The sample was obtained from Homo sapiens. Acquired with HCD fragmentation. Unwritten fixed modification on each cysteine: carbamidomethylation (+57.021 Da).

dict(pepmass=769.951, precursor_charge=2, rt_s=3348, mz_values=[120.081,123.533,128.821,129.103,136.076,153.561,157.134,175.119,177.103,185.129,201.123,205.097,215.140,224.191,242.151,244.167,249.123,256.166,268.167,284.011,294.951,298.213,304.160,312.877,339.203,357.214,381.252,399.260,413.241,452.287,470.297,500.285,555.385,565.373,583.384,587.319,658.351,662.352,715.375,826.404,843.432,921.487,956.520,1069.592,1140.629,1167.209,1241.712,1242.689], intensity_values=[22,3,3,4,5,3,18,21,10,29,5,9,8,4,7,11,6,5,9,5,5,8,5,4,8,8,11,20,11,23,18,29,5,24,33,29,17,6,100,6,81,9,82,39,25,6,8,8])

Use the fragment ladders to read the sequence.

The 2+ precursor ion, m/z 769.951, has neutral mass 1537.887 Da.

y ions: C-terminus first, starting mass water plus a proton (19.018):
y1 175.119: +156.101 = R
y2 304.160: +129.041 = E
y4 500.285: +196.125 = perhaps P + V (order unknown)
y5 587.319: +87.034 = S
y6 658.351: +71.032 = A
y7 715.375: +57.024 = G
y8 843.432: +128.057 = Q
y9 956.520: +113.088 = L/I
y10 1069.592: +113.072 = L/I
y11 1140.629: +71.037 = A
The last y ion falls 398.27 short of MH+, which corresponds to an unresolved gap

From the N-terminus, the b series, with one proton (1.007) as its origin:
b2 185.129: +184.122 = perhaps A + L/I (order unknown)
b3 298.213: +113.084 = L/I
b4 399.260: +101.047 = T
b5 470.297: +71.037 = A
b6 583.384: +113.087 = L/I

Result: (184.122 Da)LTALLQGAS(196.125 Da)ER, incomplete where a mass is shown. Read L as L or I.

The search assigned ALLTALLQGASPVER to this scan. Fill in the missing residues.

- AL: calculated 184.121, observed 184.122
- PV: calculated 196.121, observed 196.125
Its calculated mass is 1537.883 Da, and the precursor gives 1537.887.

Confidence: 99%
Explained peaks: 157.134 [a(2)] | 175.119 [y(1)] | 185.129 [b(2)] | 215.140 [int. LT] | 242.151 [int. LQ] | 298.213 [b(3)] | 304.160 [y(2)] | 381.252 [b(4)-H2O] | 399.260 [b(4)] | 452.287 [b(5)-H2O] | 470.297 [b(5)] | 500.285 [y(4)] | 555.385 [a(6)] | 565.373 [b(6)-H2O] | 583.384 [b(6)] | 587.319 [y(5)] | 658.351 [y(6)] | 715.375 [y(7)] | 826.404 [y(8)-NH3] | 843.432 [y(8)] | 956.520 [y(9)] | 1069.592 [y(10)] | 1140.629 [y(11)]